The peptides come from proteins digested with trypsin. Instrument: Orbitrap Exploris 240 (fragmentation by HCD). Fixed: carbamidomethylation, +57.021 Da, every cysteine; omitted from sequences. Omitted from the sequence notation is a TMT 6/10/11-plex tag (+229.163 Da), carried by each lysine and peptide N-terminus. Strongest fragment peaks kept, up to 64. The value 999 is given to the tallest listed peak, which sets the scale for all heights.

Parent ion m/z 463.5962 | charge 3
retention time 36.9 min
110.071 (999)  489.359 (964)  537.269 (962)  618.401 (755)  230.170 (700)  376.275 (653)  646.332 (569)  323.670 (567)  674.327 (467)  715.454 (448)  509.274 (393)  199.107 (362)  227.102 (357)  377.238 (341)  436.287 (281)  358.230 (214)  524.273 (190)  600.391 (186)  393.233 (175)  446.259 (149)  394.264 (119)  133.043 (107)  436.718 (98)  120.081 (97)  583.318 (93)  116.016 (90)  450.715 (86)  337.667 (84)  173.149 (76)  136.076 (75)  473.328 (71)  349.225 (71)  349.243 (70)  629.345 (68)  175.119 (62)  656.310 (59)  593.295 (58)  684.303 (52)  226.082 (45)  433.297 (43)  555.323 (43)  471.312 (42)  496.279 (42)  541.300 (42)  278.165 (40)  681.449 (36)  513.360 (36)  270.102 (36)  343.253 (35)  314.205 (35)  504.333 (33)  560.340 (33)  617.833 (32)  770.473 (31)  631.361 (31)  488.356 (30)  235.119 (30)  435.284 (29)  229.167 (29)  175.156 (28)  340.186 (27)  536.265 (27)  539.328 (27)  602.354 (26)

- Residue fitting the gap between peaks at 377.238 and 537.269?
  With a residue mass of 160.031, cysteine (C) with carbamidomethylation matches the gap of 160.031.

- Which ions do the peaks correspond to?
  376.275 -> y1 +K | 489.359 -> y2 +L | 618.401 -> y3 +E | 715.454 -> y4 +P | 358.230 -> y4^2 | 377.238 -> b1 +F | 537.269 -> b2 +C | 674.327 -> b3 +H | 337.667 -> b3^2 | 450.715 -> b5^2 +PE | 600.391 -> y3-H2O | 349.225 -> y4-H2O^2 | 656.310 -> b3-H2O | 349.243 -> a1 | 509.274 -> a2 | 646.332 -> a3 | 199.107 -> internal PE-CO | 227.102 -> internal PE | 235.119 -> internal HP | 340.186 -> internal PEL | 110.071 -> immonium H | 120.081 -> immonium F | 133.043 -> immonium C(cam) | 230.170 -> cleaved tag

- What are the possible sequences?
  FCHPELK, probability 0.99

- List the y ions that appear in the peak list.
  y1, y2, y3 and y4.

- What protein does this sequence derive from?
  Collagen alpha-1(III) chain (Col3a1, P08121), residues 1265 to 1271.